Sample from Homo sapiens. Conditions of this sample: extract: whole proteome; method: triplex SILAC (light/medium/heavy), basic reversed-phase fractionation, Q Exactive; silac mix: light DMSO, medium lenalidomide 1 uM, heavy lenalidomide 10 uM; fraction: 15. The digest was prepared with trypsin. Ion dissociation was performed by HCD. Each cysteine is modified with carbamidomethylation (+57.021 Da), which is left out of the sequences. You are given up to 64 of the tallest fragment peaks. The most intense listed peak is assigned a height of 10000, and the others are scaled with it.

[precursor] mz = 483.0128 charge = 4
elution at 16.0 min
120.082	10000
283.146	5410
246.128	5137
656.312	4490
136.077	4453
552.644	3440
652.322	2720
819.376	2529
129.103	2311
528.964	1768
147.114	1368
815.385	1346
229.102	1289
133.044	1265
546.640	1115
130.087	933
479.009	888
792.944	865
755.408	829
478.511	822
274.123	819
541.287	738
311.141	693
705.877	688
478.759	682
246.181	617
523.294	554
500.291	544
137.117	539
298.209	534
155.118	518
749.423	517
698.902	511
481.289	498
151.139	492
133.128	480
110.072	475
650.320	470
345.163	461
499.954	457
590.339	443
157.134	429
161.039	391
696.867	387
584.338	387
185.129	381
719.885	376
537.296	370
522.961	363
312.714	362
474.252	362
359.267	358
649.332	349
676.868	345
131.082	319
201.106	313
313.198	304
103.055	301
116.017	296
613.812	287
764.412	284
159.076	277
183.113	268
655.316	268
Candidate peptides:
1) CLASTTKREEEHKLVK: confident
Molecular formula: C81H141N25O27S | Calculated mass: 1928.0149 Da | Error: +3.7 ppm | Backbone bonds with an ion: 9 of 15 | Protein match: Small subunit processome component 20 homolog (UTP20, O75691) | Residues: 1794-1809 | Protein's organism: Homo sapiens
Fragment assignments:
* 110.072 = immonium H
* 129.103 = y1-18
* 130.087 = y1-17
* 133.044 = a1
* 147.114 = y1
* 246.128 = a2
* 246.181 = y2
* 274.123 = b2
* 312.714 = y5^2+
* 345.163 = b3
* 359.267 = y3
* 478.511 = precursor-18^4+
* 478.759 = precursor-17^4+
* 479.009 = precursor-17^4+ iso1
* 499.954 = y12^3+
* 500.291 = y12^3+ iso1
* 528.964 = y13^3+
* 552.644 = y14^3+
* 590.339 = y15^3+
* 698.902 = y11^2+
* 749.423 = y12^2+
* 792.944 = y13^2+